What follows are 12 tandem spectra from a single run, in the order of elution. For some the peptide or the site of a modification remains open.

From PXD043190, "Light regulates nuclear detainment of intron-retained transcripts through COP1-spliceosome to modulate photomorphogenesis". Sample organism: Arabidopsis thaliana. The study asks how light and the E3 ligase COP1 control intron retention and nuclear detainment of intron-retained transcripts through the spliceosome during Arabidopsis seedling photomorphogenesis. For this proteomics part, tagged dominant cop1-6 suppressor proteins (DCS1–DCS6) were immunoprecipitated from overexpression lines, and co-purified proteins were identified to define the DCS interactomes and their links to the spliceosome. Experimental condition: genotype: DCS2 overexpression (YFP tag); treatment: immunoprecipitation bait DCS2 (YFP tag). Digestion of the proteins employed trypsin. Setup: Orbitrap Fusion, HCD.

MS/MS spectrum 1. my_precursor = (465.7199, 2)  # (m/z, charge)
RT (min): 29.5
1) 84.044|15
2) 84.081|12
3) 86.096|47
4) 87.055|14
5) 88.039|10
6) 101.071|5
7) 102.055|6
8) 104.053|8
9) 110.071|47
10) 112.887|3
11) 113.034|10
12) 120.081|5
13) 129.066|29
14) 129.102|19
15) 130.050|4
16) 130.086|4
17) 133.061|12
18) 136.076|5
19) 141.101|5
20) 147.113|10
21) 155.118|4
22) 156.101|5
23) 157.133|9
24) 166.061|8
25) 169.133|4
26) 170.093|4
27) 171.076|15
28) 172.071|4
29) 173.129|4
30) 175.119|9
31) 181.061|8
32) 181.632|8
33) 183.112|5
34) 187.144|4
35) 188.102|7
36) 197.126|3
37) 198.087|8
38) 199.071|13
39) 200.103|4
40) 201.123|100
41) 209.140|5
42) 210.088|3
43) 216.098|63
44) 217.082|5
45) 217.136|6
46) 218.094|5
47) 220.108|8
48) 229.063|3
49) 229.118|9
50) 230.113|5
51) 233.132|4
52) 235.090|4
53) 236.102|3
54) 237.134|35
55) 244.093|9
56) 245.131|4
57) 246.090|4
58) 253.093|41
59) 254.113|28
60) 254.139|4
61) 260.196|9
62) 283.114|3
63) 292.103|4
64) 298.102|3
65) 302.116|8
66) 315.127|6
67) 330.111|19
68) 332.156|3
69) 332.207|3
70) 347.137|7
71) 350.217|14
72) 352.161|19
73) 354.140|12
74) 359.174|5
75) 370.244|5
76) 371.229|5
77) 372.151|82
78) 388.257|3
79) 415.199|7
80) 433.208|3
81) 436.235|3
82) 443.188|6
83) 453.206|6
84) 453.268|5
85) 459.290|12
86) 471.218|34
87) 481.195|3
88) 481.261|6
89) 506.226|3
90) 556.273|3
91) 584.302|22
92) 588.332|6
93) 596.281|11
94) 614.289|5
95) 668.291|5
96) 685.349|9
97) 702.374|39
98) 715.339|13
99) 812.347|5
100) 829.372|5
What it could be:
#1 TNMLVHDT, probability 99%
Precursor error: -2.6 ppm | Residues whose order the peaks leave open: D7-T8
Fragment annotation:
y2: 235.090
y3: 372.151
y4: 471.218
y5: 584.302
y6: 715.339
y7: 829.372
y7++: 415.199
b2: 216.098
b3: 347.137
y1-H2O: 102.055
y2-H2O: 217.082
y3-H2O: 354.140
y4-H2O: 453.206
y7-NH3: 812.347
b2-H2O: 198.087
b2-NH3: 199.071
b3-NH3: 330.111
b4-NH3: 443.188
a2: 188.102
int. LVH: 350.217
int. VHD: 352.161
int. NML: 359.174
Imm-L/I: 86.096
Imm-N: 87.055
Imm-D: 88.039
Imm-M: 104.053
Imm-H: 110.071

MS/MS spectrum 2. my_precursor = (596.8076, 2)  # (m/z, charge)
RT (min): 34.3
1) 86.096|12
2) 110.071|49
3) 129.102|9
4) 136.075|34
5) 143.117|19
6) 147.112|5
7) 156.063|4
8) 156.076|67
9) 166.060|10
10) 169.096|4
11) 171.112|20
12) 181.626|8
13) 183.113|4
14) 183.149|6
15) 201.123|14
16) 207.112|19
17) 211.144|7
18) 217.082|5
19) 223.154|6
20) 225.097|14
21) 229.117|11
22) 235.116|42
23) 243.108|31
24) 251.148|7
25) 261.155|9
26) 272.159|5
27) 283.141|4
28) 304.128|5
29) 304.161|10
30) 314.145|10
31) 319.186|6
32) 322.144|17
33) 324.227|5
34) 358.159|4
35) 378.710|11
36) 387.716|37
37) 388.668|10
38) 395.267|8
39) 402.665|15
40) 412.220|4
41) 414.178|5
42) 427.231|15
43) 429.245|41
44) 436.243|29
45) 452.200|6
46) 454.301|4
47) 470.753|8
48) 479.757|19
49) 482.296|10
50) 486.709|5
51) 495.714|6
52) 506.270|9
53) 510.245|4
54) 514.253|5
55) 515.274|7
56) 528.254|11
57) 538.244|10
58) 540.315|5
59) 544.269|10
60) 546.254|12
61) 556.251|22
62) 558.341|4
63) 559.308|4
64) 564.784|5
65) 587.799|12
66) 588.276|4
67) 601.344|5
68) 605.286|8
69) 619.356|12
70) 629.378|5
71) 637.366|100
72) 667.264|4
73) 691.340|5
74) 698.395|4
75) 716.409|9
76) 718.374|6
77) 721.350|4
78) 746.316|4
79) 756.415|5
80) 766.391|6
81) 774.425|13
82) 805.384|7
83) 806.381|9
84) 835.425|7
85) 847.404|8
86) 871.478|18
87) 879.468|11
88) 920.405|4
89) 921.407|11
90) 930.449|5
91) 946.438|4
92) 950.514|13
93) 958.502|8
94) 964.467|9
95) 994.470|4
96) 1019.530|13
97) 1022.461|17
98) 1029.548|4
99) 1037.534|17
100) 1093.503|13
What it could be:
#1 YASPHPILASH, probability 99%
Precursor error: -2.5 ppm | Residues whose order the peaks leave open: none
Fragment annotation:
y1: 156.076
y2: 243.108
y3: 314.145
y4: 427.231
y5: 540.315
y6: 637.366
y6++: 319.186
y7: 774.425
y7++: 387.716
y8: 871.478
y8++: 436.243
y9: 958.502
y9++: 479.757
y10: 1029.548
y10++: 515.274
b3: 322.144
b5: 556.251
b7: 766.391
b8: 879.468
b9: 950.514
b10: 1037.534
y2-H2O: 225.097
y6-H2O: 619.356
y7-H2O: 756.415
y7-H2O++: 378.710
y9-H2O++: 470.753
y10-H2O++: 506.270
b3-H2O: 304.128
b5-H2O: 538.244
b10-H2O: 1019.530
a2: 207.112
a5: 528.254
p-H2O++: 587.799
int. PI-CO: 183.149
int. PI: 211.144
int. LAS: 272.159
int. PIL: 324.227
int. PILA: 395.267
int. PILAS: 482.296
int. PHPIL: 558.341
int. PHPILA: 629.378
Imm-L/I: 86.096
Imm-H: 110.071
Imm-Y: 136.075

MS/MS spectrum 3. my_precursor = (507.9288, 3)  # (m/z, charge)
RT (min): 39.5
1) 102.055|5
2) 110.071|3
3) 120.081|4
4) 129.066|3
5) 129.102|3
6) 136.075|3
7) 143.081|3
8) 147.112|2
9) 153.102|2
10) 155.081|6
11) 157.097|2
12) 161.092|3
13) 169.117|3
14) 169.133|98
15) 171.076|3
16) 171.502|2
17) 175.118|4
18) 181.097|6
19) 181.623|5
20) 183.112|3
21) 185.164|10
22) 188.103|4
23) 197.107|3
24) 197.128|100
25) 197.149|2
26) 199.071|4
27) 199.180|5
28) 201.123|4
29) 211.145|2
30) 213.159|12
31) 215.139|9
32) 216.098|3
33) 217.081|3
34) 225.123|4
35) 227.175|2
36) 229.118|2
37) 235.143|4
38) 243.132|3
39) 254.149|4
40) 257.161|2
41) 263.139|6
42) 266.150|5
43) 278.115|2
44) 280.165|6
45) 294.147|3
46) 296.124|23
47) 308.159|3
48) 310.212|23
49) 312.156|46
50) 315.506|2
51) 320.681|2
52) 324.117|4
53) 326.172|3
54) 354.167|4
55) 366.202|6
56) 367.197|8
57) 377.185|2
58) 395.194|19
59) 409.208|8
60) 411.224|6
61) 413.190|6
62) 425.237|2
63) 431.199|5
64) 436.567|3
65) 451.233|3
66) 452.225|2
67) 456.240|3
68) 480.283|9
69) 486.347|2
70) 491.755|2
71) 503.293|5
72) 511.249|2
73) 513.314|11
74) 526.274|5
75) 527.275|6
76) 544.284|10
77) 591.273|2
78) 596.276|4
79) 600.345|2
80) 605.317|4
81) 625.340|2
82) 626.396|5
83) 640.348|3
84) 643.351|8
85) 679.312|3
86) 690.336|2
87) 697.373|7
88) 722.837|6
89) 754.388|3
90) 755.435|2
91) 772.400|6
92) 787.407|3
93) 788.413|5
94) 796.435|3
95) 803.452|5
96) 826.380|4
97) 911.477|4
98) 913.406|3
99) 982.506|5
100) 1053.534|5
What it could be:
#1 NTPGVAADVGHINTR, probability 90%
Precursor error: -3.3 ppm | Residues whose order the peaks leave open: N1-T2, G4-V5, I12-T14
Fragment annotation:
y1: 175.118
y4: 503.293
y5: 640.348
y5++: 320.681
y6: 697.373
y7: 796.435
y8: 911.477
y8++: 456.240
y9: 982.506
y9++: 491.755
y10: 1053.534
y10++: 527.275
y12++: 605.317
b2: 216.098
b2-NH3: 199.071
b3-NH3: 296.124
b5-H2O: 451.233
a2: 188.103
Imm-H: 110.071

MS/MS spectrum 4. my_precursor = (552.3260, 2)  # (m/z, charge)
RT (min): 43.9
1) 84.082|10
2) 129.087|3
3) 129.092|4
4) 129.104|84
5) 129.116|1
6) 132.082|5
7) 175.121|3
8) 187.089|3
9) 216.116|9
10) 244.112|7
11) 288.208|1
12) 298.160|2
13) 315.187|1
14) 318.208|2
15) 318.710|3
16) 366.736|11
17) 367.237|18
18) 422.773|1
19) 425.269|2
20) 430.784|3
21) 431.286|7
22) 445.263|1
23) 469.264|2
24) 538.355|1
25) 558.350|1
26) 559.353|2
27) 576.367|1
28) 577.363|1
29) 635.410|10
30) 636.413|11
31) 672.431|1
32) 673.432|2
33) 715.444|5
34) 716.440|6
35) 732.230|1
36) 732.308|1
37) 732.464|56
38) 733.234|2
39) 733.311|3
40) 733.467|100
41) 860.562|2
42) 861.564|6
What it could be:
#1 GWKPPLHIR, probability 99%
Precursor error: -2.3 ppm | Residues whose order the peaks leave open: G1-W2
Fragment annotation:
y1: 175.121
y2: 288.208
y3: 425.269
y4: 538.355
y5: 635.410
y5++: 318.208
y6: 732.464
y6++: 366.736
y7: 860.562
y7++: 430.784
b2: 244.112
b4: 469.264
y6-NH3: 715.444
a2: 216.116
int. PPLH: 445.263
int. PPLHI: 558.350
Imm-K-NH3: 84.082
Imm-R: 129.116

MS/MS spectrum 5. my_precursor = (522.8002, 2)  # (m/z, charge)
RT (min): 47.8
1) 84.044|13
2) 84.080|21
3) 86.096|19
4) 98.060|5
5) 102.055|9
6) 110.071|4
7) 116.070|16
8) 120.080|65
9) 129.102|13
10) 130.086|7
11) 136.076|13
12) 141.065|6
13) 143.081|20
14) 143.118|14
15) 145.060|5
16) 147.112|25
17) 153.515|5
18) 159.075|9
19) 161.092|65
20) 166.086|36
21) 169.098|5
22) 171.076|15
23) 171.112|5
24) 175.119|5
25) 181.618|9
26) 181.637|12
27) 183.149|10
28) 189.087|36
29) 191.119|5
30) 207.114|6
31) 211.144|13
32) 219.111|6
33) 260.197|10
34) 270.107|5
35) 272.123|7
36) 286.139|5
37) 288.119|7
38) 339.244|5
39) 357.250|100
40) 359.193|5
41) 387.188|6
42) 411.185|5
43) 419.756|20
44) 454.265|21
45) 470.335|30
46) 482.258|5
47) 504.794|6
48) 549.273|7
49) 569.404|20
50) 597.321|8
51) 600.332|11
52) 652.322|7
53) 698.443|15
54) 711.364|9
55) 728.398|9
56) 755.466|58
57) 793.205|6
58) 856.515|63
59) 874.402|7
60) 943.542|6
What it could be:
#1 TSTGEVLPIK, probability 99%
Precursor error: -0.4 ppm | Residues whose order the peaks leave open: none
Fragment annotation:
y1: 147.112
y2: 260.197
y3: 357.250
y4: 470.335
y5: 569.404
y6: 698.443
y7: 755.466
y8: 856.515
y9: 943.542
b2: 189.087
y1-H2O: 129.102
y1-NH3: 130.086
y8-H2O++: 419.756
b2-H2O: 171.076
b3-H2O: 272.123
a2: 161.092
int. TG-H2O: 141.065
int. TG: 159.075
int. LP-CO: 183.149
int. LP: 211.144
int. TGE-H2O: 270.107
int. GEV: 286.139
int. TGE: 288.119
int. TGEV: 387.188
Imm-E-H2O: 84.044
Imm-K-NH3: 84.080
Imm-L/I: 86.096
Imm-E: 102.055

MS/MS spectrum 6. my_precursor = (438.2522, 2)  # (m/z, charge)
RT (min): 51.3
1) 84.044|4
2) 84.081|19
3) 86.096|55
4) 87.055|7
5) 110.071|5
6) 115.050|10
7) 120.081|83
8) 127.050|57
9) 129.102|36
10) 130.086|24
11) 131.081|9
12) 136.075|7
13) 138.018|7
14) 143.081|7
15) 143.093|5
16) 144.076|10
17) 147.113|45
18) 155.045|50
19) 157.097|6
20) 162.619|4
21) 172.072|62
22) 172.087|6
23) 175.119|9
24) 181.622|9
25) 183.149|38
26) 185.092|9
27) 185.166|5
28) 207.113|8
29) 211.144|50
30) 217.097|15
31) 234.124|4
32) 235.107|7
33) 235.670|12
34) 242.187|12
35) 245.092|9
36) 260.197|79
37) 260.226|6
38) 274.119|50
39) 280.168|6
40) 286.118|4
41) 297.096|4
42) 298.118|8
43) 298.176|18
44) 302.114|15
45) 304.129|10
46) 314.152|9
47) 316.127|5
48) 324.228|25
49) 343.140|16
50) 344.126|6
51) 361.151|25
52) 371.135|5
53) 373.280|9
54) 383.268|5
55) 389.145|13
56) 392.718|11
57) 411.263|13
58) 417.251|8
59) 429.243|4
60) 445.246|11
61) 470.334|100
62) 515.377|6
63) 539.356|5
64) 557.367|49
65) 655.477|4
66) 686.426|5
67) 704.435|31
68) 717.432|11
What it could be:
#1 GNFSPILK, probability 99%
Precursor error: -1.6 ppm | Residues whose order the peaks leave open: G1-N2
Fragment annotation:
y1: 147.113
y2: 260.197
y3: 373.280
y4: 470.334
y4++: 235.670
y5: 557.367
y6: 704.435
b2: 172.072
y1-H2O: 129.102
y1-NH3: 130.086
y2-H2O: 242.187
y5-H2O: 539.356
y6-H2O: 686.426
b2-NH3: 155.045
b3-NH3: 302.114
b4-NH3: 389.145
a2: 144.076
p-H2O++: 429.243
int. SP-CO: 157.097
int. PI-CO: 183.149
int. SP: 185.092
int. FS-CO: 207.113
int. PI: 211.144
int. FS-H2O: 217.097
int. FS: 235.107
int. SPI-H2O: 280.168
int. SPI: 298.176
int. PIL: 324.228
int. SPIL: 411.263
int. FSPI: 445.246
Imm-K-NH3: 84.081
Imm-L/I: 86.096
Imm-N: 87.055
Imm-F: 120.081

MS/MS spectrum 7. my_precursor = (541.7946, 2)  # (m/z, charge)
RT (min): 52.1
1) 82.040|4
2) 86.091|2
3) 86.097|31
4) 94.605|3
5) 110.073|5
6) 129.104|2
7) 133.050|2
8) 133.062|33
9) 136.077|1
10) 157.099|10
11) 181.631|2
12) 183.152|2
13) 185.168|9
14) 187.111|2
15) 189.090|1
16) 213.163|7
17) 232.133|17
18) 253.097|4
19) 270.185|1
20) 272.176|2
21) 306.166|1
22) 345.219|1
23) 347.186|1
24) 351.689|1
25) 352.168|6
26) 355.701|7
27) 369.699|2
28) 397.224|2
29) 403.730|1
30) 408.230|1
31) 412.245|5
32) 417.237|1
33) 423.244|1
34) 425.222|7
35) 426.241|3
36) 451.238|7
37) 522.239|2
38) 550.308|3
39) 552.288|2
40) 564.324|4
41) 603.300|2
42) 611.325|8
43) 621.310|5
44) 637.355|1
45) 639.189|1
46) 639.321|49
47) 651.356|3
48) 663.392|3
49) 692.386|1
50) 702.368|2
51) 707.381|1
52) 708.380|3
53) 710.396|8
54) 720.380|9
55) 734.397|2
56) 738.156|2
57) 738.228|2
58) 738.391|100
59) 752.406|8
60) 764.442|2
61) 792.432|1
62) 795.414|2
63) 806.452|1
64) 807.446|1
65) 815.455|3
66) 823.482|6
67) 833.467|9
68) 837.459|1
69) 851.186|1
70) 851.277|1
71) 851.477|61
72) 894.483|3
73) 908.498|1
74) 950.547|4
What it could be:
#1 STVHDVVLVGG, probability 99%
Precursor error: -2.0 ppm | Residues whose order the peaks leave open: S1-T2, V3-H4, D5-V6
Fragment annotation:
y2: 133.062
y3: 232.133
y4: 345.219
b2: 189.090
b4: 425.222
b6: 639.321
b7: 738.391
b7++: 369.699
b8: 851.477
b8++: 426.241
b9: 950.547
b5-H2O: 522.239
b6-H2O: 621.310
b7-H2O: 720.380
b8-H2O: 833.467
b8-H2O++: 417.237
a4: 397.224
a6: 611.325
a7: 710.396
a8: 823.482
int. VG-CO: 129.104
int. VG: 157.099
int. VL-CO: 185.168
int. VL: 213.163
int. HD: 253.097
int. LVG: 270.185
int. VHD: 352.168
int. VHDV: 451.238
Imm-L/I: 86.097
Imm-H: 110.073

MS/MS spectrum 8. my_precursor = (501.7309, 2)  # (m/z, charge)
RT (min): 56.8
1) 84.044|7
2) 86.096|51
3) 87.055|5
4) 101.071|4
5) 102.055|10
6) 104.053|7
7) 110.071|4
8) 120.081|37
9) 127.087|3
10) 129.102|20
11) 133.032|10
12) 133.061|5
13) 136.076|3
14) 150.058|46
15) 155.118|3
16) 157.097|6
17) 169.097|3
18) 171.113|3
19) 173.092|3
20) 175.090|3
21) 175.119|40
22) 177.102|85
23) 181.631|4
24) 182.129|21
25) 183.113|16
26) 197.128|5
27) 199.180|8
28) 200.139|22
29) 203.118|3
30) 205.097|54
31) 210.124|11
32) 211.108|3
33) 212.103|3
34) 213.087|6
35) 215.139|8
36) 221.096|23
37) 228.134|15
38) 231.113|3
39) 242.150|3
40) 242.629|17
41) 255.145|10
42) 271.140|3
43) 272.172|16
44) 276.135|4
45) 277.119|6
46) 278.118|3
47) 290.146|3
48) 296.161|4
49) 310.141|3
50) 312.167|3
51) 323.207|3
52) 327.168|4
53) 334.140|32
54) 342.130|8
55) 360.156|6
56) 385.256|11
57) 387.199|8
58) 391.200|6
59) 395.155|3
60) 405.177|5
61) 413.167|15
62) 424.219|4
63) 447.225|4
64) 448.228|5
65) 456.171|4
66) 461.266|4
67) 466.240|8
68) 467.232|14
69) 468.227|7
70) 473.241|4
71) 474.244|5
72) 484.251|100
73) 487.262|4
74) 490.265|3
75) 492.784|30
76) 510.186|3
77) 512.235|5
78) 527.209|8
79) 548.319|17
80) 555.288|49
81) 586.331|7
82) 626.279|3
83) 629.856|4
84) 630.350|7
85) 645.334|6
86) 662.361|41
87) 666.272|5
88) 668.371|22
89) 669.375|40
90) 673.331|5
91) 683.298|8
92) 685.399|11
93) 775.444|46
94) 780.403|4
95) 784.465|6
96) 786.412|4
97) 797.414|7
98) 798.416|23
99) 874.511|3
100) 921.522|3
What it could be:
#1 GVNPDEAVAM, probability 75%
Fragment annotation:
y1: 150.058
y2: 221.096
y4: 391.200
b2: 157.097
b3: 271.140
b7: 683.298
b7-NH3: 666.272
a2: 129.102
Imm-E-H2O: 84.044
Imm-N: 87.055
Imm-E: 102.055
Imm-M: 104.053

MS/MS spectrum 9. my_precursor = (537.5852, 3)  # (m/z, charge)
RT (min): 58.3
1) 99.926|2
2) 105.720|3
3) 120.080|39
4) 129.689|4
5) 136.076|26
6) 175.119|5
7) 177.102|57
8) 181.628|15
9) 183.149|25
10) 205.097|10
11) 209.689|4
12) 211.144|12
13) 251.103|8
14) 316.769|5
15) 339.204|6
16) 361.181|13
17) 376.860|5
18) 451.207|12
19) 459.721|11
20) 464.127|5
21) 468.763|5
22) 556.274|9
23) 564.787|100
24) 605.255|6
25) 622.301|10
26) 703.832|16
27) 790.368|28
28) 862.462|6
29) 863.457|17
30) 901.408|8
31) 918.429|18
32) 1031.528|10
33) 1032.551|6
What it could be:
#1 GFYDPLQGKEDADR, probability 99%
Precursor error: -2.2 ppm | Residues whose order the peaks leave open: G1-F2, P5-L6, G8-K9, E10-D11, A12-D13
Fragment annotation:
y1: 175.119
y3: 361.181
y5: 605.255
y7: 790.368
y8: 918.429
y8++: 459.721
y10++: 564.787
y11++: 622.301
y12++: 703.832
b2: 205.097
y8-NH3: 901.408
y8-NH3++: 451.207
y10-NH3++: 556.274
a2: 177.102
int. PL-CO: 183.149
int. PL: 211.144
int. PLQ: 339.204
Imm-F: 120.080
Imm-Y: 136.076

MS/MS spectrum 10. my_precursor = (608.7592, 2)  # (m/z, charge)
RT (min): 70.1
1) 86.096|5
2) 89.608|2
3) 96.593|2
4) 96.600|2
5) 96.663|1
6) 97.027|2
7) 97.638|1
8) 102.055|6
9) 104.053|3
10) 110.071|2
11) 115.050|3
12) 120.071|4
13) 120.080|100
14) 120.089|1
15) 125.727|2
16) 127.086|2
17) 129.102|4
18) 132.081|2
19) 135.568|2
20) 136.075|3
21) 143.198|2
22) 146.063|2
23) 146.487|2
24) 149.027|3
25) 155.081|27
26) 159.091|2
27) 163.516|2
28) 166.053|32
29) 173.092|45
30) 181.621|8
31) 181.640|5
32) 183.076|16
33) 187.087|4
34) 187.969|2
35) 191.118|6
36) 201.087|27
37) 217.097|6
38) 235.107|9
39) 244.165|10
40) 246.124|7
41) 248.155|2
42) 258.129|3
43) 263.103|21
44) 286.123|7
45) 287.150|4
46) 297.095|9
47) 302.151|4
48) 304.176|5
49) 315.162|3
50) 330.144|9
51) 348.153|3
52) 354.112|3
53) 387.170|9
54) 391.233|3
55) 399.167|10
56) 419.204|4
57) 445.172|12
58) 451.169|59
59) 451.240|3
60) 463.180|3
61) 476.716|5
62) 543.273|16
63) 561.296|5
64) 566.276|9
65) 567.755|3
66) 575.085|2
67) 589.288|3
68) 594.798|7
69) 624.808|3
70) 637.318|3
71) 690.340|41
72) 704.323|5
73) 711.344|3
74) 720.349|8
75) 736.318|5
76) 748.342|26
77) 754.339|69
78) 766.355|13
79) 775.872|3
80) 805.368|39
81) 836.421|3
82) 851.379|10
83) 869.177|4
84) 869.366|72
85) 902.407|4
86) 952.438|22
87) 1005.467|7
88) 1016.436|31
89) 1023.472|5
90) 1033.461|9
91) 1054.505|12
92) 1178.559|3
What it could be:
#1 EAFDFRPGMM(ox), probability 99%
Precursor error: -1.2 ppm | Residues whose order the peaks leave open: E1-A2, F5-R6
Fragment annotation:
y1: 166.053
y2: 297.095
y3: 354.112
y4: 451.169
y6: 754.339
y7: 869.366
y8: 1016.436
b2: 201.087
b3: 348.153
b4: 463.180
b6: 766.355
y4-CH4SO: 387.170
y5-CH4SO: 543.273
y6-CH4SO: 690.340
y7-CH4SO: 805.368
y8-CH4SO: 952.438
y9-CH4SO: 1023.472
b2-H2O: 183.076
b3-H2O: 330.144
b4-H2O: 445.172
b6-H2O: 748.342
b8-H2O: 902.407
b9-H2O: 1033.461
a1: 102.055
a2: 173.092
int. PG-CO: 127.086
int. PG: 155.081
int. FD-CO: 235.107
int. FD: 263.103
int. PGM: 286.123
int. FR: 304.176
int. DFR: 419.204
int. FDFR: 566.276
Imm-M: 104.053
Imm-F: 120.080

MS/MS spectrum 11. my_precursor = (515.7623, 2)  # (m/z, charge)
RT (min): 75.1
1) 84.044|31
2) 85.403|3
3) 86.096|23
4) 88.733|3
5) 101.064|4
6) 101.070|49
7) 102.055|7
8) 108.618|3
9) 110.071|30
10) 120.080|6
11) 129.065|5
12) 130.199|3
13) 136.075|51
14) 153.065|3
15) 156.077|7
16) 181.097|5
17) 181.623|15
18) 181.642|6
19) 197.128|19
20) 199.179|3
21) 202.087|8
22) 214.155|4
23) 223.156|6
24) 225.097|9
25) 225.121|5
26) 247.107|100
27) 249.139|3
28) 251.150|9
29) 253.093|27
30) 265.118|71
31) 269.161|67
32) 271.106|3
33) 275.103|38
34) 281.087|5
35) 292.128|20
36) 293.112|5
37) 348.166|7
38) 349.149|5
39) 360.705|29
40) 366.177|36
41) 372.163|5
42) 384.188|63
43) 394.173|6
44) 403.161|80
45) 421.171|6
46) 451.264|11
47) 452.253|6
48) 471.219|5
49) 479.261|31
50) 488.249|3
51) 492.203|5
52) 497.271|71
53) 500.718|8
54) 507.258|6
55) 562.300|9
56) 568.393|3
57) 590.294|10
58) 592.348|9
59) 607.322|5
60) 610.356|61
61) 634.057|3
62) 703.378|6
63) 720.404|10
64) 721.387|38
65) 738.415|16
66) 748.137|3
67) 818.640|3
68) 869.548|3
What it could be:
#1 EYQIIDHL, probability 99%
Precursor error: -3.0 ppm | Residues whose order the peaks leave open: E1-Y2, H7-L8
Fragment annotation:
y2: 269.161
y3: 384.188
y4: 497.271
y4++: 249.139
y5: 610.356
y6: 738.415
b2: 293.112
b3: 421.171
y2-H2O: 251.150
y3-H2O: 366.177
y4-H2O: 479.261
y5-H2O: 592.348
y6-H2O: 720.404
y6-NH3: 721.387
y6-H2O++: 360.705
b2-H2O: 275.103
b3-H2O: 403.161
a1: 102.055
a2: 265.118
int. DH-CO: 225.097
int. DH: 253.093
int. YQ: 292.128
Imm-E-H2O: 84.044
Imm-L/I: 86.096
Imm-Q: 101.070
Imm-H: 110.071
Imm-Y: 136.075

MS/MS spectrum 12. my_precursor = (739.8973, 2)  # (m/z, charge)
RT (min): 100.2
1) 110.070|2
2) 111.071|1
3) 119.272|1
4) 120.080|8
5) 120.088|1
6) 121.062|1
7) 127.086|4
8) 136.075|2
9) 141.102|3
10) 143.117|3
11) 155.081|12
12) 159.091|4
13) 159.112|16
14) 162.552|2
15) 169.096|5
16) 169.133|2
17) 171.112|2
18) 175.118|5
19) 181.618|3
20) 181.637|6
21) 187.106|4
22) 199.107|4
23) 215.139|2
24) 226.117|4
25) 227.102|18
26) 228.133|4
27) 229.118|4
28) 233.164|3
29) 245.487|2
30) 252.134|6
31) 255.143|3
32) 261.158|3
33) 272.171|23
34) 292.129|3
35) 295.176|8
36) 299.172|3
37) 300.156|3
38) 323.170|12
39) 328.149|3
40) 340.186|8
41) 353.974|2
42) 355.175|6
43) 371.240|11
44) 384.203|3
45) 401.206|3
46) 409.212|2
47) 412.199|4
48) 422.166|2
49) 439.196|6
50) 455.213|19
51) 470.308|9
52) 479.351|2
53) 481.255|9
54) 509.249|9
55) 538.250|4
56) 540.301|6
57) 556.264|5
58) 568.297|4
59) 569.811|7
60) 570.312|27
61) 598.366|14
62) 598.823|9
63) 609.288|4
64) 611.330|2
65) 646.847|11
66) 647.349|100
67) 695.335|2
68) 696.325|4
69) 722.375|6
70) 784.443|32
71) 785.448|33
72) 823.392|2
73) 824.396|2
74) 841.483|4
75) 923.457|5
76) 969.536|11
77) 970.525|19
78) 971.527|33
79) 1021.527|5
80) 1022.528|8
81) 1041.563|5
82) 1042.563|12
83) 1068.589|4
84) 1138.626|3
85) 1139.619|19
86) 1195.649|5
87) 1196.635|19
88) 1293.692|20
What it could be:
#1 SVPGPAWWQVVPR, probability 99%
Precursor error: -2.0 ppm | Residues whose order the peaks leave open: S1-V2, P3-G4
Fragment annotation:
y1: 175.118
y2: 272.171
y3: 371.240
y4: 470.308
y5: 598.366
y6: 784.443
y7: 970.525
y8: 1041.563
y9++: 569.811
y11++: 646.847
b2: 187.106
y2-NH3: 255.143
b2-H2O: 169.096
b4-H2O: 323.170
a2: 159.112
int. GPA: 226.117
int. PGP: 252.134
int. PAW: 355.175
int. GPAW: 412.199
int. PGPAW: 509.249
Imm-W: 159.091
y6 isotope: 785.448